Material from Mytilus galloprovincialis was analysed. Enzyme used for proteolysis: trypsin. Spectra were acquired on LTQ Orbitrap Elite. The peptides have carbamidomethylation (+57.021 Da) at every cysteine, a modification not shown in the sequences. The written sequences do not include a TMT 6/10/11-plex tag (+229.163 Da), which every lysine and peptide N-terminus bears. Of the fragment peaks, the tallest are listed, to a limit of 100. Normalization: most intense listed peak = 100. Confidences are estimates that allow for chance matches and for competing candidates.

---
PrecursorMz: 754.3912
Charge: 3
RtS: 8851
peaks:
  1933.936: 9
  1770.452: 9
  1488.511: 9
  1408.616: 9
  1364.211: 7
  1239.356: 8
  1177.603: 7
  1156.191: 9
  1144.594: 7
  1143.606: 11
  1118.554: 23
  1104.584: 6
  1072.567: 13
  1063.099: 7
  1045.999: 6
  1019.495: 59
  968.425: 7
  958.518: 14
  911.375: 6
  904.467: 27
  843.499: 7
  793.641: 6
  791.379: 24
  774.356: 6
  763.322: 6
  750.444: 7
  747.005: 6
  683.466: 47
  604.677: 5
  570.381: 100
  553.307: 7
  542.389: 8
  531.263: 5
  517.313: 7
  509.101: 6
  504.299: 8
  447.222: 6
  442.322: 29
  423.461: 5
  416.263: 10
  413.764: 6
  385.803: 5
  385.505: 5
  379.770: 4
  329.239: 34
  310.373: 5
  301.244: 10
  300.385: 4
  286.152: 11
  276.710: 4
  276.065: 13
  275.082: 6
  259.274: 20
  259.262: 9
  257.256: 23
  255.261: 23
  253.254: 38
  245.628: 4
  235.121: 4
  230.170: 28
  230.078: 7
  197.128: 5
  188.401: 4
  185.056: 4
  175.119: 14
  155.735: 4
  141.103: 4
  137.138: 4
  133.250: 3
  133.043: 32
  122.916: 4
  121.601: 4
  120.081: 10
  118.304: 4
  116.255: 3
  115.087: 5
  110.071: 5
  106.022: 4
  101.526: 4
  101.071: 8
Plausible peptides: {"VLQLCDNAVDICNTLQR": 0.99}
PTMs: only the fixed ones
Elemental formula: C91[13C]4H162N27[15N]O31S2
Monoisotopic mass: 2260.1507 Da
Matched intensity: 58%
Bonds covered: 14 of 16
From protein: Uncharacterized protein (MGAL_10B076708, A0A8B6G3W0)
Species: Mytilus galloprovincialis
Labelled peaks:
- 101.071: imm Q
- 133.043: imm C(cam)
- 175.119: y1
- 230.078: internal-DN
- 230.170: intact tag
- 275.082: internal-CN
- 276.065: internal-CD
- 286.152: y2-NH3
- 301.244: a1
- 329.239: b1
- 416.263: y3
- 442.322: b2
- 517.313: y4
- 542.389: a3
- 570.381: b3
- 683.466: b4
- 774.356: y6-NH3
- 791.379: y6
- 843.499: b5
- 904.467: y7
- 958.518: b6
- 1019.495: y8
- 1072.567: b7
- 1118.554: y9
- 1143.606: b8